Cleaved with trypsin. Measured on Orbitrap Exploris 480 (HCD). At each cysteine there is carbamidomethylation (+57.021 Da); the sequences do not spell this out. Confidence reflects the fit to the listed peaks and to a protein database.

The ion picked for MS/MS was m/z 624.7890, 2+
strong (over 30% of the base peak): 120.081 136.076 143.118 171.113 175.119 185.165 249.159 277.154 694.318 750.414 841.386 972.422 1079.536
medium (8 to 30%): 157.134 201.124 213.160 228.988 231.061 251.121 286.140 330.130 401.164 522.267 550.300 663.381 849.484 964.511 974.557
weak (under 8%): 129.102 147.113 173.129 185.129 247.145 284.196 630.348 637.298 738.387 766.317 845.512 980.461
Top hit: YLMFGDAFER
Assignment confidence: confident
Other candidates: none
Mods: none | Calculated monoisotopic mass: 1247.5645 Da | Precursor mass error: -0.8 ppm | Share of listed intensity explained: 41% | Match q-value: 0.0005
Peak annotations: imm. F 120.081, imm. Y 136.076, y1 175.119, a2 249.159, b2 277.154, y4 522.267, y5 637.298, y6 694.318, y7 841.386, y8 972.422
Another precursor seems to contribute: AVDDVSLFLDR [z=2] - b2 171.113, b3 286.140, b4 401.164, y4 550.300, y5 663.381, y6 750.414, y7 849.484, y8 964.511, y9 1079.536